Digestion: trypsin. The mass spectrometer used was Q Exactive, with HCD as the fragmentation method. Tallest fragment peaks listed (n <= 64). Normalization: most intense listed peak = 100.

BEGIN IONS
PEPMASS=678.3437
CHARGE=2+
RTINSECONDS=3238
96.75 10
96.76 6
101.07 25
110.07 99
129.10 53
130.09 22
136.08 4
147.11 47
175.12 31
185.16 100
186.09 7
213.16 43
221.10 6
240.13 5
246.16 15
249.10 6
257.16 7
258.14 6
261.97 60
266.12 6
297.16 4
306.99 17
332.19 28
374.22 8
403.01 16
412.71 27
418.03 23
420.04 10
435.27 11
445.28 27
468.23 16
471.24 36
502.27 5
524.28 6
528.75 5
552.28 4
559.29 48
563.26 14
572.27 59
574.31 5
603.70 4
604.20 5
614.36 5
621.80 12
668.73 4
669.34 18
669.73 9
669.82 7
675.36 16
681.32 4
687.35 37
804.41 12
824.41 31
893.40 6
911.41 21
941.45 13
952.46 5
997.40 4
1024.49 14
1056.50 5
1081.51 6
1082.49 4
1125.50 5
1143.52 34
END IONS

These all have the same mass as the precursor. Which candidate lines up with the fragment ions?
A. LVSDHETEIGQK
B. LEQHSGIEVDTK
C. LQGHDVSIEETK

Final answer: A, LVSDHETEIGQK. Looking at matched b and y ions, we get 19 for A, 2 for B and 2 for C.

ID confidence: confident
Marked peaks: a2 (185.16), imm(H) (110.07), y10^2 (572.27), y1-H2O (129.10), y1 (147.11), b2 (213.16), y8^2 (471.24), y10 (1143.52), y3 (332.19), y4 (445.28), imm(Q) (101.07), y1-NH3 (130.09), b8 (911.41), precursor-H2O^2 (669.34), y6 (675.36), b9 (1024.49), y10-H2O^2 (563.26), y8 (941.45), y11^2 (621.80), y7 (804.41), y2-H2O (257.16), precursor-NH3^2 (669.82), GQ internal (186.09), b10 (1081.51), a5 (524.28), b8-H2O (893.40), y2-NH3 (258.14), y5 (574.31), y10-H2O (1125.50), y9^2 (528.75), y9 (1056.50), b5 (552.28), b6 (681.32)